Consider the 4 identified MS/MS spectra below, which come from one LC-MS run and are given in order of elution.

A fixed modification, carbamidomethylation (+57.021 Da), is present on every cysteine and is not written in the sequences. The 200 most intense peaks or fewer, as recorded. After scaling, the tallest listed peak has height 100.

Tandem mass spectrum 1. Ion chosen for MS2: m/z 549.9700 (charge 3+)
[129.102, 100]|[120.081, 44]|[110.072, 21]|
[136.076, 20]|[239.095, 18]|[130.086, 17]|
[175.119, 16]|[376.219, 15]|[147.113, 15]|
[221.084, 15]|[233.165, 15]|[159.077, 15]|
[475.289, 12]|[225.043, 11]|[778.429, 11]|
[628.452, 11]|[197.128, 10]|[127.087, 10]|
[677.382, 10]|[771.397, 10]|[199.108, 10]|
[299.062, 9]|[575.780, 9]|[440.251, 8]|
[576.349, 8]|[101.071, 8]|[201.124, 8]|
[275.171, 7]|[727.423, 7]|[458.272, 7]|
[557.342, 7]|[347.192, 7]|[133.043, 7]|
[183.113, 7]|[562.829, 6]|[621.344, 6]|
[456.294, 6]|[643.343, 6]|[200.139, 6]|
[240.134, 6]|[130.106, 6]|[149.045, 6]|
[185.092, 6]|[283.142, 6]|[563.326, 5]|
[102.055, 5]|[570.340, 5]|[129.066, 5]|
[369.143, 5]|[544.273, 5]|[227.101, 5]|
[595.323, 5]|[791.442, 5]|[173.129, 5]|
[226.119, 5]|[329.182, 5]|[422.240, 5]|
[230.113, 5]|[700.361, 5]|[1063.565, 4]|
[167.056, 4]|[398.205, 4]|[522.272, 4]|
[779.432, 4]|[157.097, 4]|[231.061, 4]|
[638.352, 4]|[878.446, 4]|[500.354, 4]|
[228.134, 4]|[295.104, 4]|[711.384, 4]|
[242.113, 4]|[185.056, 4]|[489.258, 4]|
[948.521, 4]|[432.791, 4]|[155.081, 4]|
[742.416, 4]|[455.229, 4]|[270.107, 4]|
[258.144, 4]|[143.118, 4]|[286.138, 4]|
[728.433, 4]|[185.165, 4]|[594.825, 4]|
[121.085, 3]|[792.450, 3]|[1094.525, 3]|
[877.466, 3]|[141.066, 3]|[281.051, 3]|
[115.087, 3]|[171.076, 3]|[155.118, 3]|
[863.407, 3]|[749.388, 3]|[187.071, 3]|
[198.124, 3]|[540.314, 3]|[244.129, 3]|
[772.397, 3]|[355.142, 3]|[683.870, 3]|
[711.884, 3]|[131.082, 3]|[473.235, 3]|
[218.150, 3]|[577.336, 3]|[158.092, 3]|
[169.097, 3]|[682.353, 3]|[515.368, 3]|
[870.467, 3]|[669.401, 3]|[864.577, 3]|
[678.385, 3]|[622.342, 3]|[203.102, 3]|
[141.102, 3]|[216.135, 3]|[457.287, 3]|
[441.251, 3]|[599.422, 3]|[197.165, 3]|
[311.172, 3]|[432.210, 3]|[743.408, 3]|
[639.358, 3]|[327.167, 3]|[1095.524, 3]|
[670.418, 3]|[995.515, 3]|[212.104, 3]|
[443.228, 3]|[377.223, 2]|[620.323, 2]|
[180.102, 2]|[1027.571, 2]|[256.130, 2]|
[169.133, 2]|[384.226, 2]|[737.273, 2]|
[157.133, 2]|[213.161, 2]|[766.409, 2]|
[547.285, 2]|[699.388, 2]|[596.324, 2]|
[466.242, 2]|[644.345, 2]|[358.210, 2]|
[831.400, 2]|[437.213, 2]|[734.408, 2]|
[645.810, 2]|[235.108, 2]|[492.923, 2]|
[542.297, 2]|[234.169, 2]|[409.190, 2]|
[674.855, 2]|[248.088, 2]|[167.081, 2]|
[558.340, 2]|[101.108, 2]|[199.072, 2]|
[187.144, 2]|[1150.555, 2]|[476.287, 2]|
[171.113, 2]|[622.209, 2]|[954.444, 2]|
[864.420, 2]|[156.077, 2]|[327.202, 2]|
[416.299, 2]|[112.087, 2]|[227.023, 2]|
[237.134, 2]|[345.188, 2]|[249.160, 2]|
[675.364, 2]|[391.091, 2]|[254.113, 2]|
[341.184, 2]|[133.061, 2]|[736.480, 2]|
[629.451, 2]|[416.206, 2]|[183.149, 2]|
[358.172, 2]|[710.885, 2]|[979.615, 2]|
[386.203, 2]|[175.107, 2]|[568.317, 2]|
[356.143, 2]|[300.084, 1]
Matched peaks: 129.102 y1-H2O, 130.086 y1-NH3, 376.219 y4, 147.113 y1, 475.289 y5, 778.429 y8, 677.382 y7, 771.397 b9, 101.071 a2, 201.124 y2-NH3, 275.171 y3, 200.139 a3, 130.106 y1-H2O iso1, 129.066 b2, 329.182 b4, 700.361 b8, 1063.565 y11, 779.432 y8 iso1, 228.134 b3, 258.144 y3-NH3, 772.397 b9 iso1, 218.150 y2, 682.353 b8-H2O, 870.467 b10, 678.385 y7 iso1, 311.172 b4-H2O, 743.408 a9, 377.223 y4 iso1, 180.102 y4-NH3++, 358.210 y4-H2O, 101.108 imm. K, 710.885 y15++, 386.203 b5
Hits: {"GAVTGAKDAVTTTVTGAK": "very high"}
PTMs: none | Monoisotopic mass: 1646.8839 Da | Species: Homo sapiens | Stretches of unproven order: G1-A2, A6-K7

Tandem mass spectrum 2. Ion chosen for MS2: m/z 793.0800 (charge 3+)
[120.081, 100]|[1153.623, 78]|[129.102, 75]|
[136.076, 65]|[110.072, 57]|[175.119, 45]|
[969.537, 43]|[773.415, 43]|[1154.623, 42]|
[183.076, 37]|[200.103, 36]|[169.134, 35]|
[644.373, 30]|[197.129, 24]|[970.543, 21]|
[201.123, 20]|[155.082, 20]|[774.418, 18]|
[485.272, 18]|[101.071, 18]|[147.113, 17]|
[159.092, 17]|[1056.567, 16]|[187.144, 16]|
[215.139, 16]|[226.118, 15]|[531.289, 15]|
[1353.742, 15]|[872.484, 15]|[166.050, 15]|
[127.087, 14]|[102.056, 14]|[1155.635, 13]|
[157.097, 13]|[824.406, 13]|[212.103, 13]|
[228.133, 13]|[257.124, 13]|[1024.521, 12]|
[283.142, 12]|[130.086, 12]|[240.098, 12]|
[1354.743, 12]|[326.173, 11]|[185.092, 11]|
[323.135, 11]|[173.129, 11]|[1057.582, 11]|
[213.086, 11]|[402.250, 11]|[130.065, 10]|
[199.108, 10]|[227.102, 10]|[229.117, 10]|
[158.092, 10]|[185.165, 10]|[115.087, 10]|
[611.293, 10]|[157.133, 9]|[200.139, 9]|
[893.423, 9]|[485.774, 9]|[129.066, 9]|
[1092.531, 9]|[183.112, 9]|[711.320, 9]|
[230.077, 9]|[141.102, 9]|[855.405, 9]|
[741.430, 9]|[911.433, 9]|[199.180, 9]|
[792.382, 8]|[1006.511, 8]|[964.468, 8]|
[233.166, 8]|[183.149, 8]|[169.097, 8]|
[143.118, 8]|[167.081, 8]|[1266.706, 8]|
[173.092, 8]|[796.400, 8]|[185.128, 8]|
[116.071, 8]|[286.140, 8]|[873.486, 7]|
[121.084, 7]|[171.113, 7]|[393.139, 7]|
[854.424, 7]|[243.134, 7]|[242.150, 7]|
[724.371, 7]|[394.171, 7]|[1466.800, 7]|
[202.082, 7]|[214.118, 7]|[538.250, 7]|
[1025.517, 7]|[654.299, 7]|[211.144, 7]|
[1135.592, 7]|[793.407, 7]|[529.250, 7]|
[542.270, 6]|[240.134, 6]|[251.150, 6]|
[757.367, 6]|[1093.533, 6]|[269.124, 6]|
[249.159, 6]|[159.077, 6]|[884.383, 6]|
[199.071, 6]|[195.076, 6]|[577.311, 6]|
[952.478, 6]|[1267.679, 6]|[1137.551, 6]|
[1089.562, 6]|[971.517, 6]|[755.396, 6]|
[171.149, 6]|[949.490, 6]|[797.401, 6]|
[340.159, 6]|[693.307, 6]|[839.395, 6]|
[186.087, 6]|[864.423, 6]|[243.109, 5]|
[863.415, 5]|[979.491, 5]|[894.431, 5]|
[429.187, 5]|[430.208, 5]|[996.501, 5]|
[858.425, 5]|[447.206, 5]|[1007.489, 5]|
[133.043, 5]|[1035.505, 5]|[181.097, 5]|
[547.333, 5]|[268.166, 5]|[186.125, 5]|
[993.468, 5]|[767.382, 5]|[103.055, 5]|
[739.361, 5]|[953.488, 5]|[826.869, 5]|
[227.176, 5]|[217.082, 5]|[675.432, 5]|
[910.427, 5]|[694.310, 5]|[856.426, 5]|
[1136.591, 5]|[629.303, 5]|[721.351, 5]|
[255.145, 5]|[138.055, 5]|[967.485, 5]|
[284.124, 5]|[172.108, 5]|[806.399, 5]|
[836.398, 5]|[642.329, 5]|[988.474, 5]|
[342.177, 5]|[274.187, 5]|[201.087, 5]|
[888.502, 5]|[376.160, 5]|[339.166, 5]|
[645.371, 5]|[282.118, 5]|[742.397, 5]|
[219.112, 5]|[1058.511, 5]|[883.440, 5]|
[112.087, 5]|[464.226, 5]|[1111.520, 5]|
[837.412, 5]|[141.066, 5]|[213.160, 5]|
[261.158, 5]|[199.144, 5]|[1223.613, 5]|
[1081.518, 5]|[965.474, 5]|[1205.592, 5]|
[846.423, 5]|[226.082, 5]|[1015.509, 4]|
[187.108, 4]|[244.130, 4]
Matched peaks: 120.081 imm. F, 1153.623 y10, 110.072 imm. H, 175.119 y1, 969.537 y8, 773.415 y6, 1154.623 y10 iso1, 183.076 b2-NH3, 200.103 b2, 169.134 PV-CO internal, 644.373 y5, 197.129 PV internal, 970.543 y8 iso1, 201.123 LS internal, 155.082 GP internal, 774.418 y6 iso1, 485.272 y8++, 101.071 imm. Q, 1056.567 y9, 215.139 EL-CO internal, 226.118 PGA internal, 531.289 y4, 1353.742 y12, 872.484 y7, 127.087 GP-CO internal, 102.056 imm. E, 1155.635 y10 iso2, 157.097 PS-CO internal, 212.103 GPG internal, 228.133 QV internal, 257.124 b3, 283.142 QGP internal, 240.098 b3-NH3, 1354.743 y12 iso1, 326.173 PVE internal, 185.092 PS internal, 173.129 LS-CO internal, 402.250 y3, 229.117 VE internal, 158.092 y1-NH3, 611.293 b7-H2O, 200.139 QV-CO internal, 485.774 y8++ iso1, 129.066 GA internal, 1092.531 b12-H2O, 183.112 LS-H2O internal, 183.149 LP-CO internal, 167.081 PS-H2O internal, 1266.706 y11, 873.486 y7 iso1, 121.084 imm. F iso1, 243.134 EL internal, 394.171 b5-NH3, 211.144 LP internal, 251.150 HL internal, 1093.533 b12-H2O iso1, 577.311 y10++, 340.159 QGPG internal, 186.087 QG internal, 979.491 b20-NH3++, 429.187 FGSH internal, 430.208 PGAFG internal, 858.425 b18-NH3++, 629.303 b7, 172.108 a2, 274.187 y2, 282.118 GSH internal, 219.112 AF internal, 112.087 imm. R-NH3, 464.226 b6-H2O, 1223.613 b13
Hits: {"AQGPGAFGSHLSLPSPVELEQVR isolated at M+1": "high"}
PTMs: none | Monoisotopic mass: 2375.2234 Da | Species: Homo sapiens | Stretches of unproven order: A1-Q2, P4-F7, G8-L11

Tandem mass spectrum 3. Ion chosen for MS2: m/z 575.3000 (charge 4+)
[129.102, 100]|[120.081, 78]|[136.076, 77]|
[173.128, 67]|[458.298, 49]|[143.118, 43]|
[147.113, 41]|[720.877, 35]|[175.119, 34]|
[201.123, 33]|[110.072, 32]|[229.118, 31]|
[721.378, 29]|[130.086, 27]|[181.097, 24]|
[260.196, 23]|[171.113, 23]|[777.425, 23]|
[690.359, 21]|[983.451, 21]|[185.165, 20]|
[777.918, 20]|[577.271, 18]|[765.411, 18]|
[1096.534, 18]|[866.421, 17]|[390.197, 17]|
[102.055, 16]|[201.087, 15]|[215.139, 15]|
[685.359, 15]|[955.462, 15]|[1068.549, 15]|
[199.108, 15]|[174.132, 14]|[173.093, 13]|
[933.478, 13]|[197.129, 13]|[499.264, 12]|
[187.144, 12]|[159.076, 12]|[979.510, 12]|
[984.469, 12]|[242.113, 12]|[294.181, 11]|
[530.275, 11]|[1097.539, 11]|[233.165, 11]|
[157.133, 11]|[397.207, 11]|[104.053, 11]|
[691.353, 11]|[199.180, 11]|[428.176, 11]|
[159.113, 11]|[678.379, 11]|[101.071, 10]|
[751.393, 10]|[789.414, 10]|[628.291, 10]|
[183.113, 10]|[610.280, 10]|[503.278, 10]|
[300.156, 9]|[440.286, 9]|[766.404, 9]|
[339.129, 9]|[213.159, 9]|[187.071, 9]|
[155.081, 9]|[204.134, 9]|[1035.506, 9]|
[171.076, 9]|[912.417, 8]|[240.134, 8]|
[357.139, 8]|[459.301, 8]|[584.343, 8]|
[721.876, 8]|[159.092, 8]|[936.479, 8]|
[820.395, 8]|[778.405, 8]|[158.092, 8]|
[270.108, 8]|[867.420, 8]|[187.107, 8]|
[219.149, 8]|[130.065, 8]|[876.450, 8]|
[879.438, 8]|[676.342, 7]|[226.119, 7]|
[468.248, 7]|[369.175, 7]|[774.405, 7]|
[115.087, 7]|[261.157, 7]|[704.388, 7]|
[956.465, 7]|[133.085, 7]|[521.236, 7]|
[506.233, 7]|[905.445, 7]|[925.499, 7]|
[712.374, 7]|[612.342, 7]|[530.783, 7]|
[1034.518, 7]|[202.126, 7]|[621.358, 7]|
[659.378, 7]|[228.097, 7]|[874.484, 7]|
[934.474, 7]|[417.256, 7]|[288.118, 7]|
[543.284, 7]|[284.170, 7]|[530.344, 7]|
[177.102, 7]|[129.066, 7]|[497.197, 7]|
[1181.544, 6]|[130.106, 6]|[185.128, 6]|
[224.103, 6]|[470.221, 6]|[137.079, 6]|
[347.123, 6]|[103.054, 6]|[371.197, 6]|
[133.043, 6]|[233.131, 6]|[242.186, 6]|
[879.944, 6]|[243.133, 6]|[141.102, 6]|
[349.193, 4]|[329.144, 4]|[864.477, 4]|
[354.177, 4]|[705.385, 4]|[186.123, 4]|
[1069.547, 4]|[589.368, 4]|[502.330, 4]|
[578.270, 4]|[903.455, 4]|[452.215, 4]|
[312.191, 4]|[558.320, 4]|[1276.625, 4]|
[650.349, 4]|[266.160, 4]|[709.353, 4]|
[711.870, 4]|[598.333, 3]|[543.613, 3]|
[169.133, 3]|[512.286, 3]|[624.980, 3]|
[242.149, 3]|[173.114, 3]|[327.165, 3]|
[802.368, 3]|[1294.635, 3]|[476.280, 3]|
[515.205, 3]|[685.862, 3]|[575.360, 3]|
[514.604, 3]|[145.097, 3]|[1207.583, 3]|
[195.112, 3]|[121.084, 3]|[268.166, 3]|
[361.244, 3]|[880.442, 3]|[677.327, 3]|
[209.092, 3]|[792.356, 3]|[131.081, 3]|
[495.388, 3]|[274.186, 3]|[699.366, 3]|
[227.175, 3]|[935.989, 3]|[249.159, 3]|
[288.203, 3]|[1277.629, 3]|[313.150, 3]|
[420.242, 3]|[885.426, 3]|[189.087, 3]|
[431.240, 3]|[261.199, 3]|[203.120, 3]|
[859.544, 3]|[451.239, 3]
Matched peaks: 129.102 y1-H2O, 120.081 imm. F, 136.076 imm. Y, 458.298 y4, 147.113 y1, 720.877 y13++, 201.123 a2, 229.118 b2, 721.378 y13++ iso1, 130.086 y1-NH3, 260.196 y2, 777.425 y14++, 765.411 y7, 685.359 y12++, 979.510 y9, 294.181 PTI-H2O internal, 678.379 y6, 628.291 b7-H2O, 300.156 b3, 440.286 y4-H2O, 459.301 y4 iso1, 721.876 y13++ iso2, 270.108 DAT-H2O internal, 506.233 SRFD internal, 202.126 a2 iso1, 621.358 y5, 288.118 DAT internal, 130.106 y1-H2O iso1, 470.221 b5-H2O, 137.079 imm. Y iso1, 242.186 y2-H2O, 864.477 y8, 312.191 PTI internal, 709.353 b14-NH3++, 711.870 y13-H2O++, 685.862 y12++ iso1, 121.084 imm. F iso1, 361.244 y3, 261.199 y2 iso1
Hits: {"IDATSASVLASRFDVSGYPTIK": "high"}
PTMs: none | Monoisotopic mass: 2297.1903 Da | Species: Homo sapiens | Stretches of unproven order: I1-D2, T4-V8, S11-F13

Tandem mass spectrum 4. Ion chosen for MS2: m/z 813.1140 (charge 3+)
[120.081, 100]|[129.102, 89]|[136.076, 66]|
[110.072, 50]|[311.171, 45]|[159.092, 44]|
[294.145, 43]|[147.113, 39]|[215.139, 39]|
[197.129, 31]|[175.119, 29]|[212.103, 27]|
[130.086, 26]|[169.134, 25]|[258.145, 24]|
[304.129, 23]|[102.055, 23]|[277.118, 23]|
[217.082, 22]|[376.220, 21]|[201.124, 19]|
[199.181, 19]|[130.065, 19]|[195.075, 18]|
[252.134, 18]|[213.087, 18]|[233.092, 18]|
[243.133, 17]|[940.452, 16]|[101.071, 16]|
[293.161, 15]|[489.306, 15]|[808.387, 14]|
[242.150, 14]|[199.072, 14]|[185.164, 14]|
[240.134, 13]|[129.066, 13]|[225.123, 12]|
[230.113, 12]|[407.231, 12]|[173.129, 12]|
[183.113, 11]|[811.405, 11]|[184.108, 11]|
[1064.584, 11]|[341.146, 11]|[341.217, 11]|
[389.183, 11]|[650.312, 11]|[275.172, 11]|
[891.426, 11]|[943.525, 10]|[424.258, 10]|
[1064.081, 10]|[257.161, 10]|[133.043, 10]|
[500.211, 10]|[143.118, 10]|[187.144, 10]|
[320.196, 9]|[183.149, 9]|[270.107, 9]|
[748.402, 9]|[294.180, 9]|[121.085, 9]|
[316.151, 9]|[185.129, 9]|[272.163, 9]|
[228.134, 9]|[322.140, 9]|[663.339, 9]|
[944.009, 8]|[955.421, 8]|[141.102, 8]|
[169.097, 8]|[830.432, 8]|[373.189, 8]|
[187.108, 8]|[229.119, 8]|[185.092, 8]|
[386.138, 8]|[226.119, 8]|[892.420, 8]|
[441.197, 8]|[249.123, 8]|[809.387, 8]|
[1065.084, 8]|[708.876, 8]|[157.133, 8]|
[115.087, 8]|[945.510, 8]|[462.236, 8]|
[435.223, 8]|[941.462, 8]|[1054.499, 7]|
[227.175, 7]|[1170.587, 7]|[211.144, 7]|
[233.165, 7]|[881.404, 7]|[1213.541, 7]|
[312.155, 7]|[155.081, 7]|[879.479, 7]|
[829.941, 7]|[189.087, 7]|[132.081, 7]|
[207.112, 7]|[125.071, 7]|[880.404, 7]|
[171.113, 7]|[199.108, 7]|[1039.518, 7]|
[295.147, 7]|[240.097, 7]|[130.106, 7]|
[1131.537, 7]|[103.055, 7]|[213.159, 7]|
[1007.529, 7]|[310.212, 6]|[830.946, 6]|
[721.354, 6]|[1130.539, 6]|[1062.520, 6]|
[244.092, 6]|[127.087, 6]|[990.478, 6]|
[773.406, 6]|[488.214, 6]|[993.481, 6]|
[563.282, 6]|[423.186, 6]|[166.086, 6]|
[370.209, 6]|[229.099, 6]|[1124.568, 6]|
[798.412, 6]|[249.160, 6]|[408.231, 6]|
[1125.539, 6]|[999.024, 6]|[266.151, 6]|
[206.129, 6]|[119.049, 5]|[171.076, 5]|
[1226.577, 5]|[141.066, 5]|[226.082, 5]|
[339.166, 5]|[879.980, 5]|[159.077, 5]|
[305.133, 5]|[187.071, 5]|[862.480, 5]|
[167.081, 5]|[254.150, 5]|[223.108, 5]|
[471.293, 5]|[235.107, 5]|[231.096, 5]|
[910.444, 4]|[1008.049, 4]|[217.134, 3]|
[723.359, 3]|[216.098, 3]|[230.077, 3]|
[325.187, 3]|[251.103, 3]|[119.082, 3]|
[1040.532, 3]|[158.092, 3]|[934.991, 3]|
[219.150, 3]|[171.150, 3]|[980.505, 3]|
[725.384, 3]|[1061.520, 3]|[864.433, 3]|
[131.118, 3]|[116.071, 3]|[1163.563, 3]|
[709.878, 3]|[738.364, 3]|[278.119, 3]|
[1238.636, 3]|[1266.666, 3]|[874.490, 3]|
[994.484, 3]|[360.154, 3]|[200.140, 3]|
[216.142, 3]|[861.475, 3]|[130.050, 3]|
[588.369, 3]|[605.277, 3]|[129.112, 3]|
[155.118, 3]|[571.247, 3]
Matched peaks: 129.102 y1-H2O, 311.171 b3, 294.145 b3-NH3, 147.113 y1, 212.103 b2, 130.086 y1-NH3, 258.145 y2-NH3, 102.055 imm. E, 376.220 y3, 195.075 b2-NH3, 101.071 imm. Q, 293.161 b3-H2O, 489.306 y4, 407.231 b4-NH3, 184.108 a2, 1064.584 y18++ iso1, 341.217 VLQ internal, 275.172 y2, 943.525 y16++, 424.258 b4, 1064.081 y18++, 257.161 y2-H2O, 133.043 imm. C(cam), 748.402 y6, 663.339 b6-NH3, 373.189 VLC internal, 1065.084 y18++ iso2, 708.876 y12++, 879.479 y15++, 829.941 y14++, 295.147 b3-NH3 iso1, 1007.529 y17++, 310.212 PVL internal, 773.406 y13++, 370.209 LQQ internal, 408.231 b4-NH3 iso1, 999.024 y17-NH3++, 879.980 y15++ iso1, 471.293 y4-H2O, 934.991 y16-NH3++, 861.475 y7, 588.369 y5, 129.112 imm. R
Hits: {"NPVLQQVLEGRNEVLCVLTQK": "very high"}
PTMs: only the fixed ones | Monoisotopic mass: 2436.3159 Da | Species: Homo sapiens | Stretches of unproven order: N1-P2, G10-V14

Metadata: The biological source of the sample is Homo sapiens. Recorded for this sample: material: primary fibroblasts; treatment: interleukin 1-beta; extract: cytoplasmic fraction; method: Q Exactive, data-dependent, label-free. The peptides result from digestion with trypsin. The data were collected using HCD fragmentation.